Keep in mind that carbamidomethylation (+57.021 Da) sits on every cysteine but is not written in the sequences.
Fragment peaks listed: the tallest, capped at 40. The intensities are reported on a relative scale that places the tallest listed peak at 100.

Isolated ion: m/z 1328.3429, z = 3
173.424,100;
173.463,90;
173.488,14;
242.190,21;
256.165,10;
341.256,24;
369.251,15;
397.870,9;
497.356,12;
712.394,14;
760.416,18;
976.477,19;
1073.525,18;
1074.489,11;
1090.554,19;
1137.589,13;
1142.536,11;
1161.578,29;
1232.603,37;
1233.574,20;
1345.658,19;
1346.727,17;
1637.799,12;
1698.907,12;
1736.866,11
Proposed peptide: IKVIGVGGGGGNAINDM[+15.9949]LYSGVTGVEYIAANTDKQDLEK (prob. 60%)
Fragment assignments:
- y11, 1232.603
- y10, 1161.578
- b3, 341.256
- b2, 242.190
- y8, 976.477
- y9, 1090.554
- y6, 760.416
- y9-NH3, 1073.525
- int(VIGV), 369.251
- y14, 1637.799
- y21-NH3++, 1142.536
- y15, 1736.866
- int(IAA), 256.165

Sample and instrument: Organism(s): Fusobacterium nucleatum subsp. nucleatum ATCC 23726. The sample: strain: ATCC 23726. The protein sample was treated with trypsin for digestion. Fragment spectra were generated by HCD and measured on Orbitrap Fusion.